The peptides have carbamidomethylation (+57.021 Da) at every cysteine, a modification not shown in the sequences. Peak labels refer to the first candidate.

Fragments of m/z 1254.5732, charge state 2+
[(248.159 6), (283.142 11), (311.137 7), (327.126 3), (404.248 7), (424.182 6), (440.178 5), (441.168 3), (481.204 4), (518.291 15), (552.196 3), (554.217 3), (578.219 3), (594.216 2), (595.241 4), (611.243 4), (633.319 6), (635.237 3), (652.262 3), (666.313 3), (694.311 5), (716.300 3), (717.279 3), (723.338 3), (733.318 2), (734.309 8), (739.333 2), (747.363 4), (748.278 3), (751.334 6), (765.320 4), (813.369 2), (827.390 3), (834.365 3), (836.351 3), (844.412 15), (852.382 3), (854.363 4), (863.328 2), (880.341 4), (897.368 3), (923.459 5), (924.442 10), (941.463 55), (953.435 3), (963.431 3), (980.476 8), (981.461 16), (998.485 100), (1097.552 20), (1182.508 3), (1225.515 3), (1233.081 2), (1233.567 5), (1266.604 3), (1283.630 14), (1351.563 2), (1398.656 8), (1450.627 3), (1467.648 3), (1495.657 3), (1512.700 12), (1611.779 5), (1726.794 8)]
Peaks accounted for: no assignments
Possible sequences: none found
Neutral mass: 2507.132 Da

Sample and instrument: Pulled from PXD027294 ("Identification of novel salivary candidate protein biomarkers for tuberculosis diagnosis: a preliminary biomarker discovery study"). Sample origin: Homo sapiens. Recorded for this sample: material: saliva. Protein digestion was performed with trypsin. These are HCD spectra acquired on Q Exactive.